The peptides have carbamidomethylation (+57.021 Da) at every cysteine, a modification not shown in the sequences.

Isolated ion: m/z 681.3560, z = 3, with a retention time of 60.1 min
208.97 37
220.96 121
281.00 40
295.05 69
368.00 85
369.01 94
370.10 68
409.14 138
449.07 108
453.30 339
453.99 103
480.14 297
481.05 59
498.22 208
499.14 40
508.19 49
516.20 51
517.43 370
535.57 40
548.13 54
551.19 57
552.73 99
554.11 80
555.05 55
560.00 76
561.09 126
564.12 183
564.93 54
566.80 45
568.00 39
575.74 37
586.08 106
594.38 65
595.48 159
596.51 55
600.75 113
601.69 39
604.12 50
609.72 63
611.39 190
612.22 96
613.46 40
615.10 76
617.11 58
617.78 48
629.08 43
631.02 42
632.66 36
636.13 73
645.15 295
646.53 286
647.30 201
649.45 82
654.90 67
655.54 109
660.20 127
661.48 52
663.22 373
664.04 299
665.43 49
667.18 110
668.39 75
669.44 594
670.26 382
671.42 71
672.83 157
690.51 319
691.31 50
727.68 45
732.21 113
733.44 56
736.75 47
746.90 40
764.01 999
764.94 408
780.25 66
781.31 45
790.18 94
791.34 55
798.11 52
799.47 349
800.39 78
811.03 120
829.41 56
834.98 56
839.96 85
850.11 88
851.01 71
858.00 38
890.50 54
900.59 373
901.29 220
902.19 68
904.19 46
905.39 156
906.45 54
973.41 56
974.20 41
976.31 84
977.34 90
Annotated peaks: 905.39: y8 | 517.43: y9++ +K | 611.39: y11++ +TS | 690.51: y13++ +SA | 764.01: y14++ +F | 799.47: y15++ +A | 850.11: y16++ +T | 900.59: y17++ +T | 516.20: b5 | 663.22: b6 +F | 498.22: b5-H2O | 672.83: b13-H2O++ | 499.14: b5-H2O isotope | 906.45: y8 isotope
Best match: EITTAFSATSKPQGTAYLR
ID confidence: firm, 99%
PTMs: none | Elemental formula: C90H144N24O30 | Theoretical neutral mass: 2041.0480 Da | Precursor mass error: -0.9 ppm | Intensity explained: 30% | Cleavages seen: 8 of 18 | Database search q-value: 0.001 | Observed mass: 2041.046 Da | Residues the ladder does not order: E1-I2, S7-A8, T9-S10, P12-R19

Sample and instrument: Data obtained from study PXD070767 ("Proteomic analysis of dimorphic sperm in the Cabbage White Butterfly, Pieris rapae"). Sampled organism(s): Pieris rapae rapae. The study characterizes the sperm proteome of the Cabbage White butterfly, comparing fertilizing eupyrene sperm with anucleate apyrene sperm. Sperm morphs were separated by panning from wild-caught adult males, pooled three males per biological replicate (six per morph), and analyzed label-free with technical replicates. Conditions of this sample: health: wild-caught adult male. Cleaved with trypsin. Recorded with CID fragmentation (instrument: Orbitrap Fusion Lumos). Fragment tolerance: 0.5 m/z.